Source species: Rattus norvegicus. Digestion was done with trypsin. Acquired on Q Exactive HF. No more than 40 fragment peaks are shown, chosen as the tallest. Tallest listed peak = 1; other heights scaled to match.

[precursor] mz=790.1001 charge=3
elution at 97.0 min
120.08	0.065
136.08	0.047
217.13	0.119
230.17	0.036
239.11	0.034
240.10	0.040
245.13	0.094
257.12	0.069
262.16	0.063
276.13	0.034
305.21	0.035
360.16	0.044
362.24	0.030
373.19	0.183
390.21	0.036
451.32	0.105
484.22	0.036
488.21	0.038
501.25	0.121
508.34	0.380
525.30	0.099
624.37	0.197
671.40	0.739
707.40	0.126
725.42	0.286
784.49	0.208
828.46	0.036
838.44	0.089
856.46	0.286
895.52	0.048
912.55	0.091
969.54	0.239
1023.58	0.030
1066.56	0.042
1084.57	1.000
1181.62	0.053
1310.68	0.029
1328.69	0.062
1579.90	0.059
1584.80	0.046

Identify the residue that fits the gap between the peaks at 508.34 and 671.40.
The two peaks differ by 163.06; this matches tyrosine (Y), residue mass 163.06.

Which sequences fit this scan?
1) (+304.21)-GYVTMLDPFQQIYGK(+304.21) [0.99]

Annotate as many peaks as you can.
451.32 [y1], 508.34 [y2], 671.40 [y3], 784.49 [y4], 912.55 [y5], 362.24 [b1], 525.30 [b2], 624.37 [b3], 725.42 [b4], 856.46 [b5], 969.54 [b6], 1084.57 [b7], 1181.62 [b8], 1328.69 [b9], 1584.80 [b11], 895.52 [y5-NH3], 1023.58 [y6-NH3], 707.40 [b4-H2O], 838.44 [b5-H2O], 1066.56 [b7-H2O], 1310.68 [b9-H2O], 828.46 [a5], 217.13 [internal-PF-CO], 245.13 [internal-PF], 257.12 [internal-QQ], 276.13 [internal-FQ], 360.16 [internal-MLD], 373.19 [internal-PFQ], 488.21 [internal-DPFQ], 501.25 [internal-PFQQ], 120.08 [Imm-F], 136.08 [Imm-Y], 305.21 [whole tag]

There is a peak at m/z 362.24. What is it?
The signal at m/z 362.24 is annotated b1: the first residue (G), charge 1+.

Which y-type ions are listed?
y1, y2, y3, y4 and y5.

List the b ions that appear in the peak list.
b1, b2, b3, b4, b5, b6, b7, b8, b9 and b11.